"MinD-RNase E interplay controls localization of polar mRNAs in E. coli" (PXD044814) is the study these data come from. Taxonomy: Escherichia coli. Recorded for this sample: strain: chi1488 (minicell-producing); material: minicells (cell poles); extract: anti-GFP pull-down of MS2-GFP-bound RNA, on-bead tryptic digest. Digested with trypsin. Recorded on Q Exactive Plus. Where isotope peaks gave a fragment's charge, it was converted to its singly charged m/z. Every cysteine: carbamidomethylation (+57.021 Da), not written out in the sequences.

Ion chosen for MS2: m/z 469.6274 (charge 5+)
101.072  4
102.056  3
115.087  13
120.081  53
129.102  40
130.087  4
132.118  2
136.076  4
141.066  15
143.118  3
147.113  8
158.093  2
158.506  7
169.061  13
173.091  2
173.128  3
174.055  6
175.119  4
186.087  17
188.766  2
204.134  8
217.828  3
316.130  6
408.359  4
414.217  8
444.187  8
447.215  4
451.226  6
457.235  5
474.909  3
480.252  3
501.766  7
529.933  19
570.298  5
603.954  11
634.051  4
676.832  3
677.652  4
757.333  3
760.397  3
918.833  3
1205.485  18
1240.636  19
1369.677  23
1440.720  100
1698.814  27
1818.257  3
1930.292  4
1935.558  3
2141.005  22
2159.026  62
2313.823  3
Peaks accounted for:
  147.113 y1
  204.134 y2
  760.397 y7
  501.766 y9^2
  570.298 y10^2
  1240.636 y11
  414.217 y11^3
  1369.677 y12
  457.235 y12^3
  1440.720 y13
  529.933 y14^3
  2159.026 y18
  186.087 b2
  757.333 b6
  2141.005 b18
  129.102 y1-18
  130.087 y1-17
  676.832 y12-17^2
  1698.814 y15-17
  169.061 b2-17
  158.093 a2
  316.130 internal-PW[Dioxidation]
  444.187 internal-PW[Dioxidation]Q
  101.072 Q immonium
  102.056 E immonium
  120.081 F immonium
Best candidate: ANPW[Dioxidation]QQFAETHNKGDRVEGK, good
Mods: dioxidation on W4
Formula: C100H150N32O34
Monoisotopic mass: 2343.0992 Da
Precursor error: +0.6 ppm
Cleavages seen: 10 of 19
Source protein: Small ribosomal subunit protein bS1 (rpsA, P0AG69)
Taxon: Escherichia coli